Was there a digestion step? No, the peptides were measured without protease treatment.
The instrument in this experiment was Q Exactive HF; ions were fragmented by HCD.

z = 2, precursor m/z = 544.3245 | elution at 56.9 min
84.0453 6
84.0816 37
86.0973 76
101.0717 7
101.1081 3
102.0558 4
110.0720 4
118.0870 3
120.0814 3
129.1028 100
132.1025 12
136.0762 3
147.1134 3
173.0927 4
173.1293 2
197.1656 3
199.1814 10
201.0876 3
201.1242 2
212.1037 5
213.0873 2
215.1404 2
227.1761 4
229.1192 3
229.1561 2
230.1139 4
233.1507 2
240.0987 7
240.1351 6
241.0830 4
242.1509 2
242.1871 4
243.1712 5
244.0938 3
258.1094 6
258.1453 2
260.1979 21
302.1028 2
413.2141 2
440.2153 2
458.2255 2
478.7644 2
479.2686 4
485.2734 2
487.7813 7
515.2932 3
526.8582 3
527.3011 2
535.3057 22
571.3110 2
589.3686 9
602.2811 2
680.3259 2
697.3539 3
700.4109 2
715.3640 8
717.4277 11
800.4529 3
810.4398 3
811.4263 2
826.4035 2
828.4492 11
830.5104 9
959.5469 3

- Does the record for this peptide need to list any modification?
  None to report.

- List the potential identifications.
    KEQESLIKL	98%

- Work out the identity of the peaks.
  {"132.1025": "y1", "260.1979": "y2", "959.5469": "y8", "258.1453": "b2", "602.2811": "b5", "715.3640": "b6", "828.4492": "b7", "242.1871": "y2-H2O", "243.1712": "y2-NH3", "240.1351": "b2-H2O", "697.3539": "b6-H2O", "810.4398": "b7-H2O", "811.4263": "b7-NH3", "101.1081": "a1", "800.4529": "a7", "458.2255": "internal-QESL", "84.0453": "E-H2O immonium", "84.0816": "K-NH3 immonium", "86.0973": "L/I immonium", "101.0717": "Q immonium", "102.0558": "E immonium"}